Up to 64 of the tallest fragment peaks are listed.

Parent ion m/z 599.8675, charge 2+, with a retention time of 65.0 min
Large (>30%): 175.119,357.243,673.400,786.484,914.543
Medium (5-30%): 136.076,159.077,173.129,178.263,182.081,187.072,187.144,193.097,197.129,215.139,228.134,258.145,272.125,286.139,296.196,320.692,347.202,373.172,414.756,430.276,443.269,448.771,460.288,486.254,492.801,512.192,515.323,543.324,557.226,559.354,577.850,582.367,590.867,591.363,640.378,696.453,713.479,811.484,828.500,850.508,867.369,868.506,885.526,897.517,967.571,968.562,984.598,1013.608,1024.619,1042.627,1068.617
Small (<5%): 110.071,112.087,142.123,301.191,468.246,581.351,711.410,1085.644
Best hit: ITVGDLGIVRR
Match confidence: secure
PTMs: none | Calculated mass: 1197.7194 Da | Mass error: +0.9 ppm | Matched intensity: 47% | Taxon: Homo sapiens | Measured neutral mass: 1197.720 Da | Order taken from the database: L6-R10
Assignments:
112.087	immonium R-NH3
175.119	y1
187.144	a2
197.129	b2-H2O
215.139	b2
258.145	internal TVG
272.125	internal VGD
296.196	b3-H2O
357.243	y6²⁺
373.172	internal TVGD
414.756	y7²⁺
443.269	y8²⁺
468.246	b5-H2O
486.254	b5
492.801	y9²⁺
543.324	y10²⁺
590.867	p-H2O²⁺
591.363	p-H2O²⁺ isotope
696.453	y6-NH3
713.479	y6
811.484	y7-NH3
828.500	y7
850.508	b9-H2O
885.526	y8
967.571	y9-NH3
984.598	y9
1024.619	b10
1068.617	y10-NH3
1085.644	y10
Probable co-eluting peptide: DAVQLNVIATR, 2+, precursor 600.34. Ions: b2 187.072, b3 286.139, y3 347.202, y4 460.288, y5 559.354, y6 673.400, y7 786.484, y8 914.543, y9 1013.608

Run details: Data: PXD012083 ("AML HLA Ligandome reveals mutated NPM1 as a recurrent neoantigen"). Biological source: Homo sapiens. Sample conditions: clinical group: acute myeloid leukemia; extract: HLA-bound peptides (immunoprecipitation). Was there a digestion step? No, the peptides were measured without protease treatment. The data were collected using HCD fragmentation.